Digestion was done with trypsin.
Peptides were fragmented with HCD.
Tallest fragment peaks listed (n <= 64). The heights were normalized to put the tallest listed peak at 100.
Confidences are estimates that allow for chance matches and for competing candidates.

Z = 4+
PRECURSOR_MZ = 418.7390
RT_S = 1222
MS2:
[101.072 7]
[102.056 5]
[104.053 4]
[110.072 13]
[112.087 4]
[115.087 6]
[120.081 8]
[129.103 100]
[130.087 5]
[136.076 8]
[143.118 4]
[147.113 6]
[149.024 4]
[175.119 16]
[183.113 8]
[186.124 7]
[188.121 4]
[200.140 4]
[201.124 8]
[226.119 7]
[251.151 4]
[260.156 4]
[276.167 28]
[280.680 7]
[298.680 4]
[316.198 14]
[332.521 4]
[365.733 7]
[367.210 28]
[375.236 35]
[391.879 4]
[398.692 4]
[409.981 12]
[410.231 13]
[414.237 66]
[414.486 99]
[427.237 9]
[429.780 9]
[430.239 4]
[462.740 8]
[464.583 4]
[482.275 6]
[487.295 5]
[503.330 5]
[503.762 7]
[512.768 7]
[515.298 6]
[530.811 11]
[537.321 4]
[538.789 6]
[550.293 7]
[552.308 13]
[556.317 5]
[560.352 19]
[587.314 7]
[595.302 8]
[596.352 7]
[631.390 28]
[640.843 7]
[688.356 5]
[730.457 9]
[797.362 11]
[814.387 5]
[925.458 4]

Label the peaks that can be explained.
175.12 y1, 276.17 y2, 375.24 y3, 188.12 y3^2, 503.33 y4, 560.35 y5, 280.68 y5^2, 631.39 y6, 316.20 y6^2, 730.46 y7, 365.73 y7^2, 429.78 y8^2, 487.30 y9^2, 530.81 y10^2, 430.24 y12^3, 482.28 y13^3, 515.30 y14^3, 814.39 b7, 367.21 b3-17, 595.30 b5-17, 797.36 b7-17, 398.69 b7-18^2, 925.46 b8-17, 462.74 b8-18^2, 512.77 b9-17^2, 640.84 b12-17^2, 101.07 a1, 200.14 a2, 414.24 precursor-18^4, 414.49 precursor-17^4, 183.11 internal VT-18, 186.12 internal GK, 201.12 internal VT, 104.05 M immonium, 112.09 R-17 immonium

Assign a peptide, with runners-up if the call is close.
QVRPMSDKVAGKVTR, near certain, 99%

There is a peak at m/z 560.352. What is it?
The peak at m/z 560.352 is assigned to y5, which represents the last 5 residues (GKVTR), charge 1+.

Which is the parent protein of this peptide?
Kinesin-like protein KIF21A (KIF21A, Q7Z4S6), residues 836 to 850.